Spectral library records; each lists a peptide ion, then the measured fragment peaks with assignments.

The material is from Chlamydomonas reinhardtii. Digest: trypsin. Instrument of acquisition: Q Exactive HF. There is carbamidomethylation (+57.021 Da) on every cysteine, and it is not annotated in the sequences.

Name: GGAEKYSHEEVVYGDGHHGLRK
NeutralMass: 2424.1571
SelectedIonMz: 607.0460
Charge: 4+
mz_values: [110.072, 129.102, 136.076, 186.088, 195.087, 210.026, 229.118, 239.095, 240.135, 241.645, 259.093, 289.662, 305.693, 315.129, 318.173, 345.224, 374.223, 385.213, 401.694, 402.736, 409.226, 415.693, 441.256, 456.296, 457.226, 466.221, 473.319, 480.214, 482.285, 485.283, 488.759, 500.247, 506.241, 513.249, 516.226, 544.734, 561.282, 570.287, 578.297, 580.274, 594.271, 610.380, 619.828, 623.844, 643.808, 645.311, 661.981, 669.355, 693.320, 729.334, 734.382, 742.372, 774.357, 789.390, 798.399, 804.457, 830.380, 844.398, 848.414, 902.422, 959.462, 976.505, 1011.475, 1139.564]
intensity_values: [17, 9, 7, 7, 5, 14, 4, 7, 6, 6, 7, 5, 21, 6, 17, 13, 4, 9, 32, 32, 5, 25, 5, 4, 5, 7, 66, 44, 23, 63, 19, 39, 12, 4, 11, 84, 21, 90, 11, 18, 43, 100, 49, 7, 6, 11, 10, 17, 20, 7, 12, 14, 8, 8, 10, 22, 15, 29, 15, 24, 15, 73, 25, 81]
assignment: ["imm. H", "y1-H2O", "imm. Y", "b3", "internal GH", null, "internal EV", null, null, null, "internal EE", null, "y5^2", "b4", null, null, "y6^2", null, null, "y7^2", null, "b8^2", null, "y4-NH3", "internal EEVV", null, "y4", "b9^2", null, null, "y9^2", null, null, null, null, "b10^2", "y10-H2O^2", "y10^2", "y15^3", null, "b11^2", "y5", "y11^2", null, "b12^2", null, null, "y12^2", "b7", null, null, null, null, "y14-H2O^2", "y14^2", "y7", "b8", null, null, null, null, "y9", null, "y10"]
ID confidence: confident